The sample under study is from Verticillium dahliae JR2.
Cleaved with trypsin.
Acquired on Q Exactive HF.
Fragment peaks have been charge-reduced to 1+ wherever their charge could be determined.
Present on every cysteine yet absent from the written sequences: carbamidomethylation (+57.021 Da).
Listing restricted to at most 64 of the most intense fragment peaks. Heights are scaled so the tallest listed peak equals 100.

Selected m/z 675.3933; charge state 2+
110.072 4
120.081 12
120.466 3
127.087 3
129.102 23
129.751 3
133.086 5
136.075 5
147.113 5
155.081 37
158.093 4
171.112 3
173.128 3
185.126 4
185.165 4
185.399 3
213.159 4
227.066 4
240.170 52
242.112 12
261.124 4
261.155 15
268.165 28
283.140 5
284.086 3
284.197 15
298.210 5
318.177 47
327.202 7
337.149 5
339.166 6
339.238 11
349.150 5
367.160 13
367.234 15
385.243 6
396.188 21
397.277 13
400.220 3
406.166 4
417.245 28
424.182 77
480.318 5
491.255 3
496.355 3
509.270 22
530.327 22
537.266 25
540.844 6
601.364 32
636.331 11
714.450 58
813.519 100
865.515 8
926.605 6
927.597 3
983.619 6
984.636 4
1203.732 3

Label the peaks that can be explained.
147.113 (y1 +K); 261.155 (y2 +N); 318.177 (y3 +G); 417.245 (y4 +V); 530.327 (y5 +L); 601.364 (y6 +A); 714.450 (y7 +I); 813.519 (y8 +V); 926.605 (y9 +I); 983.619 (y10 +G); 540.844 (y11++ +P); 367.160 (b4); 424.182 (b5 +G); 537.266 (b6 +I); 636.331 (b7 +V); 129.102 (y1-H2O); 400.220 (y4-NH3); 349.150 (b4-H2O); 406.166 (b5-H2O); 155.081 (a2); 242.112 (a3); 339.166 (a4); 396.188 (a5); 509.270 (a6); 171.112 (int. GI); 185.165 (int. IV-CO); 213.159 (int. IV); 268.165 (int. PGI); 284.197 (int. VIA); 298.210 (int. IAL); 367.234 (int. PGIV); 480.318 (int. PGIVI)

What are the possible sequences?
(pyro)-QASPGIVIALVGNK (0.99)

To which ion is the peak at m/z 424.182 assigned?
The m/z 424.182 peak is b5, meaning the first 5 residues (QASPG), charge 1+.

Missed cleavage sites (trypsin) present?
None present.